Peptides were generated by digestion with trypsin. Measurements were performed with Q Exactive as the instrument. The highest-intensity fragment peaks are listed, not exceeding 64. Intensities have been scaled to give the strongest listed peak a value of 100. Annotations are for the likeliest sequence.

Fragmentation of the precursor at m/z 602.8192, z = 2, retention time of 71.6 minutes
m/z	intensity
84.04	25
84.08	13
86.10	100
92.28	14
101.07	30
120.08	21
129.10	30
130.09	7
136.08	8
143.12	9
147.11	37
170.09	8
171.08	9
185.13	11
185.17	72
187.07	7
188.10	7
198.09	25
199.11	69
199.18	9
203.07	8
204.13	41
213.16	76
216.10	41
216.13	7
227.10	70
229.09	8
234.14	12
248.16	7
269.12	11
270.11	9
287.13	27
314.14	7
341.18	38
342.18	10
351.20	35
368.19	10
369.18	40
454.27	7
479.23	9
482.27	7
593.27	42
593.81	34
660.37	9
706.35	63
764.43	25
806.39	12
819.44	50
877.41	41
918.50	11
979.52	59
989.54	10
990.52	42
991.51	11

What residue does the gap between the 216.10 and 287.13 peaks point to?
A gap of 71.03 fits alanine (A), residue mass 71.04.

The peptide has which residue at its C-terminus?
Lysine [K].

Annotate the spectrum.
147.11 = y1 | 234.14 = y2 | 479.23 = y4 | 593.27 = y5 | 706.35 = y6 | 819.44 = y7 | 918.50 = y8 | 989.54 = y9 | 216.10 = b2 | 287.13 = b3 | 129.10 = y1-H2O | 130.09 = y1-NH3 | 216.13 = y2-H2O | 198.09 = b2-H2O | 269.12 = b3-H2O | 270.11 = b3-NH3 | 368.19 = b4-H2O | 369.18 = b4-NH3 | 482.27 = b5-NH3 | 101.07 = a1 | 188.10 = a2 | 593.81 = parent-H2O(2+) | 185.17 = internal-VI-CO | 213.16 = internal-VI | 229.09 = internal-NN | 342.18 = internal-INN | 84.04 = imm. Q-NH3 | 84.08 = imm. K-NH3 | 86.10 = imm. L/I

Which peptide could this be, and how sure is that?
QSAVIINNMSK, near certain, 99%
Probable co-eluting peptide: PESQSVQVFGK [z=2] - 204.13 = y2 | 227.10 = b2 | 314.14 = b3 | 351.20 = y3 | 764.43 = y7 | 979.52 = y9